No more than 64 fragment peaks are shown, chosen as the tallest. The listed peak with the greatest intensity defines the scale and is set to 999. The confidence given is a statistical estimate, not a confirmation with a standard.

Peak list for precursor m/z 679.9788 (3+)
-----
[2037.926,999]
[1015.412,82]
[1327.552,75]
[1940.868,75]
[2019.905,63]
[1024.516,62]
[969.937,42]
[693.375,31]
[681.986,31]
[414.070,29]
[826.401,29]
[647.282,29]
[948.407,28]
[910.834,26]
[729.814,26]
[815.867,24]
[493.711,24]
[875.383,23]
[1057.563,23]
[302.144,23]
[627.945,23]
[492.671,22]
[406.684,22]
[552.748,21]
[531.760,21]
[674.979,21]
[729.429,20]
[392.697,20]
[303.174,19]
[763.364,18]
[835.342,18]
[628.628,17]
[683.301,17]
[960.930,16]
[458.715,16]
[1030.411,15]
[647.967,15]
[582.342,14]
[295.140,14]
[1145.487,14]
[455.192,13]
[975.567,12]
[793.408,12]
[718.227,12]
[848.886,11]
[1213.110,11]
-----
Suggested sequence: VGLVQYNSDPTDEFFLR with a calcium ion in place of two protons (+37.947 Da); the site is not settled, probability 40%; else another sequence or form, probability 60%
Observed mass: 2036.915 Da
Matched peaks: y4+ = 582.34, y6+ +DE = 826.40, y8+ +PT = 1024.52, y13++ = 835.34, y16++ +GLV = 969.94, b12+ = 1327.55, y5-H2O+ = 693.38, y16-H2O++ = 960.93, precursor+ = 2037.93

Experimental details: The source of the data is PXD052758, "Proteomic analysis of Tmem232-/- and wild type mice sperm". The sample comes from Mus musculus. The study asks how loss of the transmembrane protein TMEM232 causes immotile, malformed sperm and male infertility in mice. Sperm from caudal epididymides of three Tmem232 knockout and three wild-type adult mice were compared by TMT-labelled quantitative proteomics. The sample: material: sperm from caudal epididymis; time: 8 weeks old; multiplexed genotypes: Tmem232 knockout and wild type. Enzyme: trypsin. The experiment used timsTOF Pro as its mass spectrometer. The peak lists were processed by MaxQuant, which moves fragments of known charge to their 1+ m/z.